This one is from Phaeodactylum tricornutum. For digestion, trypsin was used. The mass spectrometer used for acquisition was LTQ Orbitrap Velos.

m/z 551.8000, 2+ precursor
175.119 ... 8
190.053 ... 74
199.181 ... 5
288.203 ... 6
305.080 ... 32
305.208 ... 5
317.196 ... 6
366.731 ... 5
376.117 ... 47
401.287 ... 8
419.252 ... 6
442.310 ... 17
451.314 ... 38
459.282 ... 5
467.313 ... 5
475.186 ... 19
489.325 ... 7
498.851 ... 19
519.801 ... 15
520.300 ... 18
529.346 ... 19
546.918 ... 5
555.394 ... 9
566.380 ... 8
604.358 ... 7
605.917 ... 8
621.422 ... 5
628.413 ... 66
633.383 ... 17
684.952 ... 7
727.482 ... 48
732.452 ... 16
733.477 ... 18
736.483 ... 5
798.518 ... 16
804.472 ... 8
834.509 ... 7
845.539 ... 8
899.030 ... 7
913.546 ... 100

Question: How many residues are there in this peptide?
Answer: Number of residues: 9.

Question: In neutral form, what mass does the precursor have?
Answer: The m/z less the proton mass (1.00728), all multiplied by 2, is 1101.585 Da.

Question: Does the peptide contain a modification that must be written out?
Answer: Yes, acetylation on the N-terminus and oxidation on M1.

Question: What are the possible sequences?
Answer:
* [Acetyl]-M[Oxidation]DAVVQLLR (confidence 0.99)

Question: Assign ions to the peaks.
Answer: y(1) +R (175.119), y(2) +L (288.203), y(3) +L (401.287), y(4) +Q (529.346), y(5) +V (628.413), y(6) +V (727.482), y(7) +A (798.518), y(8) +D (913.546), b(1) +[Acetyl]-M[Oxidation] (190.053), b(2) +D (305.080), b(3) +A (376.117), b(4) +V (475.186), precursor-CH4SO^2+ (519.801), precursor-CH4SO^2+ 13C (520.300)

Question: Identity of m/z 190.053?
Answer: m/z 190.053 is b(1): the first residue (M), charge 1+.

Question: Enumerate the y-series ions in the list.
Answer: y1, y2, y3, y4, y5, y6, y7 and y8.

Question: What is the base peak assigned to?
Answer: m/z 913.546 is labelled y(8), which refers to the last 8 residues (DAVVQLLR), charge 1+.